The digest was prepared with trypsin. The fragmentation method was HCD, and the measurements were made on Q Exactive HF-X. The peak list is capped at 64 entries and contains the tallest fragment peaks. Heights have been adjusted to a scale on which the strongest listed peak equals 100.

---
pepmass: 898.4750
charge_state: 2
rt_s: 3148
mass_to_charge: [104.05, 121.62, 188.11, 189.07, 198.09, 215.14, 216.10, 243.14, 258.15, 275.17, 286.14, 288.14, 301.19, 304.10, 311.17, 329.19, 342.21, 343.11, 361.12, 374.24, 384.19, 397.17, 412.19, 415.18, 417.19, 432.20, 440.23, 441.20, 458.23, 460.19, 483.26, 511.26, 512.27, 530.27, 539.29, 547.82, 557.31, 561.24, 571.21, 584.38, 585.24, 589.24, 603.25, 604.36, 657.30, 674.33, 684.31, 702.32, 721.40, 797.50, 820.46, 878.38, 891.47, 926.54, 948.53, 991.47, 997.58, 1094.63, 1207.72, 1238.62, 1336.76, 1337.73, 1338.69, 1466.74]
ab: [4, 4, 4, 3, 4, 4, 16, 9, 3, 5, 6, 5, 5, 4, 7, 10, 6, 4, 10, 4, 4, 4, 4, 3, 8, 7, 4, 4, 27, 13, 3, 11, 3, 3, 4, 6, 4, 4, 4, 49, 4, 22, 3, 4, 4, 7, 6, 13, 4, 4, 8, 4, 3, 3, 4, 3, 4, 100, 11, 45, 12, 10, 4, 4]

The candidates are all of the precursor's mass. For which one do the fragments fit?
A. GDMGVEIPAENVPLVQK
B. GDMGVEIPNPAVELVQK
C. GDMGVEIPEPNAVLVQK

A, i.e. GDMGVEIPAENVPLVQK. Matched b and y fragment ions: 16 for A, 13 for B and 13 for C.

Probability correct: 99%
Marked peaks: 104.05 immonium M, 189.07 internal MG, 215.14 internal EI-CO, 243.14 internal EI, 258.15 y2-NH3, 275.17 y2, 286.14 internal GVE, 288.14 internal MGV, 304.10 b3, 311.17 internal NVP, 342.21 internal VEI, 343.11 b4-H2O, 361.12 b4, 374.24 y3, 412.19 internal PAEN, 417.19 internal MGVE, 432.20 a5, 460.19 b5, 511.26 internal PAENV, 547.82 y10 2+, 561.24 a6, 584.38 y5, 589.24 b6, 604.36 y11 2+, 674.33 a7, 684.31 b7-H2O, 702.32 b7, 797.50 y7, 926.54 y8, 997.58 y9, 1094.63 y10, 1207.72 y11, 1336.76 y12
Another precursor seems to contribute: NTLEVPSYAMAEQITK [z=2] - 216.10 b2, 329.19 b3, 458.23 b4, 891.47 y8, 1238.62 y11, 1466.74 y13